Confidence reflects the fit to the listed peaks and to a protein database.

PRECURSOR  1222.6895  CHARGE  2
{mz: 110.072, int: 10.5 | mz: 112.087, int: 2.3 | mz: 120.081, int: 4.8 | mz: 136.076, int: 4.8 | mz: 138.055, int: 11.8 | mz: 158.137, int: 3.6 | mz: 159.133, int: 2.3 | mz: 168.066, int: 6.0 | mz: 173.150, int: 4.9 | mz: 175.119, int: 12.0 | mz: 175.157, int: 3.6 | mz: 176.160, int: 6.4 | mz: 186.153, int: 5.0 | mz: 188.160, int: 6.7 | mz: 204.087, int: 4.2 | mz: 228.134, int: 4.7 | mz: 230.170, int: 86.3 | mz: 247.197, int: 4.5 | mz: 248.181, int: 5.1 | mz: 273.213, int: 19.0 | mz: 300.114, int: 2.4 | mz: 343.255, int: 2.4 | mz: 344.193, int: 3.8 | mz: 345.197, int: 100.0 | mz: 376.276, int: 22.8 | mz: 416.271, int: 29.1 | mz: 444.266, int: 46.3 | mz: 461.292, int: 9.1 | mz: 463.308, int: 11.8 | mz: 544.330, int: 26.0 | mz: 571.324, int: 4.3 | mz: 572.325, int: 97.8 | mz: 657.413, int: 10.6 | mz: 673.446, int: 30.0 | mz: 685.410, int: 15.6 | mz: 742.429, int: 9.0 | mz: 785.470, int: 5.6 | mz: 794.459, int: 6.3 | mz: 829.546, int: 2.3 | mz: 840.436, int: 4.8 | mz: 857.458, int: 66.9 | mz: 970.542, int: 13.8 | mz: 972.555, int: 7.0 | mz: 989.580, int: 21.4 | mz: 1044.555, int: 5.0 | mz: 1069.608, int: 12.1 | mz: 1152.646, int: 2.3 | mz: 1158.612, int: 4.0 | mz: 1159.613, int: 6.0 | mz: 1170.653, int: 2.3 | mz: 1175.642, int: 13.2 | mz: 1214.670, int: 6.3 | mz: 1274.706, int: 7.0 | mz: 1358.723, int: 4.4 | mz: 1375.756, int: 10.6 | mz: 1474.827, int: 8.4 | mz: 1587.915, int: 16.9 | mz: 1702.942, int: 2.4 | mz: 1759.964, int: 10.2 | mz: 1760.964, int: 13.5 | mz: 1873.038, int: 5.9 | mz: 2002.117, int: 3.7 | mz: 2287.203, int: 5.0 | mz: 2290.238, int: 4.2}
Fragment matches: 376.28 (y1), 463.31 (y2), 673.45 (y4), 829.55 (y5), 989.58 (y6), 1175.64 (y8), 1274.71 (y9), 1375.76 (y10), 1474.83 (y11), 1587.92 (y12), 794.46 (y12^2), 1702.94 (y13), 1759.96 (y14), 1873.04 (y15), 345.20 (b1), 444.27 (b2), 572.33 (b3), 685.41 (b4), 742.43 (b5), 857.46 (b6), 970.54 (b7), 1069.61 (b8), 1170.65 (b9), 972.56 (y6-NH3), 1158.61 (y8-NH3), 1358.72 (y10-NH3), 840.44 (b6-NH3), 1152.65 (b9-H2O), 416.27 (a2), 544.33 (a3), 657.41 (a4), 228.13 (internal-VQ), 112.09 (R-NH3 immonium), 230.17 (intact tag), 1760.96 (y14 isotope)
Peptide call: [TMT6plex]-DVQIGDIVTVGEC[Carbamidomethyl]RPLSK[TMT6plex] (confidence 99%)
PTMs: a TMT 6/10/11-plex tag on the N-terminus, carbamidomethylation on C13 and a TMT 6/10/11-plex tag on K18
Formula: C100[13C]8H184N26[15N]2O33S
Backbone bonds with an ion: 15 of 17
Measured neutral mass: 2443.364 Da
Residues whose order the peaks leave open: G11-E12, P15-L16

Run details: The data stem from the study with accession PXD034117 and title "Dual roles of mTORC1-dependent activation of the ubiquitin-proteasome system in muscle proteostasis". The origin of the sample is Mus musculus. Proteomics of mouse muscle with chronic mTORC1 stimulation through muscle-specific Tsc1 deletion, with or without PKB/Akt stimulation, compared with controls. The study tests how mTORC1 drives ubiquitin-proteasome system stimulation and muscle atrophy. The sample: material: skeletal muscle. The protease used was trypsin. The experiment used Q Exactive HF as its mass spectrometer.